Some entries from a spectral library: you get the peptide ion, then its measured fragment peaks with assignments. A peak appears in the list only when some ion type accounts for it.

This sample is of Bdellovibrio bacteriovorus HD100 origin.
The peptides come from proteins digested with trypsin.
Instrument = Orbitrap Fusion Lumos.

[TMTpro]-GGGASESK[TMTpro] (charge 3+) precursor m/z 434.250
m/z:217.082, RelativeIntensity:10, assignment:internal SE
m/z:226.164, RelativeIntensity:3, assignment:y1++
m/z:260.675, RelativeIntensity:5, assignment:y2-H2O++
m/z:269.679, RelativeIntensity:9, assignment:y2++
m/z:305.214, RelativeIntensity:13, assignment:whole tag
m/z:362.236, RelativeIntensity:8, assignment:b1
m/z:368.712, RelativeIntensity:3, assignment:y4-H2O++
m/z:419.257, RelativeIntensity:19, assignment:b2
m/z:448.284, RelativeIntensity:7, assignment:a3
m/z:451.320, RelativeIntensity:75, assignment:y1
m/z:476.279, RelativeIntensity:100, assignment:b3
m/z:519.321, RelativeIntensity:42, assignment:a4
m/z:538.352, RelativeIntensity:99, assignment:y2
m/z:547.316, RelativeIntensity:77, assignment:b4
m/z:606.353, RelativeIntensity:11, assignment:a5
m/z:616.337, RelativeIntensity:49, assignment:b5-H2O
m/z:634.348, RelativeIntensity:37, assignment:b5
m/z:649.383, RelativeIntensity:16, assignment:y3-H2O
m/z:667.396, RelativeIntensity:11, assignment:y3
m/z:735.395, RelativeIntensity:3, assignment:a6
m/z:763.392, RelativeIntensity:9, assignment:b6
How sure: confident

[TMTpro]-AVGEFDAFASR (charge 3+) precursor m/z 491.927
m/z:120.080, RelativeIntensity:83, assignment:F immonium
m/z:159.076, RelativeIntensity:8, assignment:internal AS
m/z:175.119, RelativeIntensity:14, assignment:y1
m/z:187.071, RelativeIntensity:11, assignment:internal GE
m/z:219.112, RelativeIntensity:5, assignment:internal AF
m/z:235.107, RelativeIntensity:6, assignment:internal FD-CO
m/z:245.124, RelativeIntensity:12, assignment:y2-NH3
m/z:262.150, RelativeIntensity:11, assignment:y2
m/z:263.102, RelativeIntensity:22, assignment:internal FD
m/z:305.214, RelativeIntensity:7, assignment:whole tag
m/z:315.176, RelativeIntensity:4, assignment:y3-H2O
m/z:316.161, RelativeIntensity:7, assignment:y3-NH3
m/z:333.187, RelativeIntensity:40, assignment:y3
m/z:334.139, RelativeIntensity:8, assignment:internal GEF
m/z:348.257, RelativeIntensity:10, assignment:a1
m/z:376.251, RelativeIntensity:68, assignment:b1
m/z:447.325, RelativeIntensity:11, assignment:a2
m/z:463.229, RelativeIntensity:5, assignment:y4-NH3
m/z:475.319, RelativeIntensity:50, assignment:b2
m/z:480.256, RelativeIntensity:59, assignment:y4
m/z:532.340, RelativeIntensity:62, assignment:b3
m/z:551.292, RelativeIntensity:66, assignment:y5
m/z:633.386, RelativeIntensity:27, assignment:a4
m/z:648.309, RelativeIntensity:8, assignment:y6-H2O
m/z:661.383, RelativeIntensity:100, assignment:b4
m/z:666.318, RelativeIntensity:63, assignment:y6
m/z:808.452, RelativeIntensity:5, assignment:b5
m/z:813.384, RelativeIntensity:22, assignment:y7
m/z:923.475, RelativeIntensity:13, assignment:b6
m/z:994.522, RelativeIntensity:5, assignment:b7
How sure: confident

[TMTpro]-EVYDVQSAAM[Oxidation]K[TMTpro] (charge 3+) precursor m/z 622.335
m/z:299.681, RelativeIntensity:9, assignment:y2++
m/z:305.214, RelativeIntensity:31, assignment:whole tag
m/z:434.258, RelativeIntensity:15, assignment:b1
m/z:451.320, RelativeIntensity:79, assignment:y1
m/z:533.325, RelativeIntensity:19, assignment:b2
m/z:598.360, RelativeIntensity:10, assignment:y2
m/z:669.389, RelativeIntensity:14, assignment:y3
m/z:811.417, RelativeIntensity:100, assignment:b4
m/z:910.487, RelativeIntensity:21, assignment:b5
How sure: confident